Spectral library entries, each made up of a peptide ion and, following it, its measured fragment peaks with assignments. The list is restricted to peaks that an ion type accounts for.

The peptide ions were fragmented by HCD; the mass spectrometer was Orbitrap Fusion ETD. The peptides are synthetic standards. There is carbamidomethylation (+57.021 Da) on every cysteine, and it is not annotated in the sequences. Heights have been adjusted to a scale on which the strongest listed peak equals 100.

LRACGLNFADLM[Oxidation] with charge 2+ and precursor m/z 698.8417
120.081 29 F immonium
166.053 90 y1
215.138 11 y2-CH4SO
253.166 4 b2-NH3
279.137 44 y2
334.140 9 internal FAD
376.156 4 y3-H2O
393.210 4 b7 2+
394.165 9 y3
465.204 6 y4
466.744 11 b8 2+
501.265 7 b4
551.267 7 b10-NH3 2+
559.777 10 b10 2+
643.375 7 a6
666.841 14 parent-CH4SO 2+
671.365 21 b6
785.408 31 b7
904.479 12 a8
932.476 21 b8
975.509 16 a9
1003.515 31 b9
1118.542 100 b10
1231.628 26 b11
Match probability: 99%